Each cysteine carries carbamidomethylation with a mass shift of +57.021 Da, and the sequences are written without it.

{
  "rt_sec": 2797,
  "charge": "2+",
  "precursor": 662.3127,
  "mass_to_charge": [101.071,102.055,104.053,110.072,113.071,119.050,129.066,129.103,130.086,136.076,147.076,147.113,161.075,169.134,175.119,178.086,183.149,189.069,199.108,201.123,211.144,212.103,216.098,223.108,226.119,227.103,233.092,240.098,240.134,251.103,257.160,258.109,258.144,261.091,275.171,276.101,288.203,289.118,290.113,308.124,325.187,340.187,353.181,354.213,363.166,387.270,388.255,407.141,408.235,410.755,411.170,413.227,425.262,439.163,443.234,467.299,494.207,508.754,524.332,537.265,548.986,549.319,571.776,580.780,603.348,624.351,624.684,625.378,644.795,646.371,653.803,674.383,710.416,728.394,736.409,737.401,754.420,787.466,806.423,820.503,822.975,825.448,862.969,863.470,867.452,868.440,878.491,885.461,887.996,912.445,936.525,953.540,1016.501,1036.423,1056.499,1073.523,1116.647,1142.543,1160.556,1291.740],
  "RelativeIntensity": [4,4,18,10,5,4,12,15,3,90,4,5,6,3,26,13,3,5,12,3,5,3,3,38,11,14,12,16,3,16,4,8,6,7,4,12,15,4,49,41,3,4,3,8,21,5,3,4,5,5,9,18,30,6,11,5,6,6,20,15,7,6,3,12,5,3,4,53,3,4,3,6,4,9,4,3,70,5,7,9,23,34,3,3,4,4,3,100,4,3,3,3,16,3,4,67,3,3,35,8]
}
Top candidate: YSGMMETVHIR (prob. 0.99)
PTMs: none | Monoisotopic mass: 1322.6111 Da | Backbone bonds with an ion: 10 of 10 | Source protein: Unconventional myosin-VIIb (MYO7B, Q6PIF6) | Order taken from the database: none
Interpreted peaks: 102.055 (Imm-E) | 104.053 (Imm-M) | 110.072 (Imm-H) | 136.076 (Imm-Y) | 161.075 (int(GM-CO)) | 175.119 (y1) | 189.069 (int(GM)) | 201.123 (int(TV)) | 223.108 (a2) | 233.092 (b2-H2O) | 251.103 (b2) | 261.091 (int(ME)) | 276.101 (int(SGM)) | 288.203 (y2) | 290.113 (b3-H2O) | 308.124 (b3) | 407.141 (int(SGMM)) | 408.235 (y3-NH3) | 411.170 (a4) | 425.262 (y3) | 439.163 (b4) | 443.234 (y7(2+)) | 508.754 (y8(2+)) | 524.332 (y4) | 537.265 (y9(2+)) | 571.776 (y10-H2O(2+)) | 580.780 (y10(2+)) | 625.378 (y5) | 653.803 (precursor-NH3(2+)) | 736.409 (y6-H2O) | 737.401 (y6-NH3) | 754.420 (y6) | 867.452 (y7-H2O) | 868.440 (y7-NH3) | 885.461 (y7) | 1016.501 (y8) | 1036.423 (b9) | 1056.499 (y9-NH3) | 1073.523 (y9) | 1142.543 (y10-H2O) | 1160.556 (y10)
Another precursor seems to contribute: EQLSSANHSLQLASQIQK/3 at m/z 661.35, with 147.113 (y1) | 258.109 (b2) | 275.171 (y2) | 388.255 (y3) | 603.348 (y5) | 674.383 (y6) | 787.466 (y7)

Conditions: Taxon: Homo sapiens. enzyme=trypsin. Fragmentation | HCD.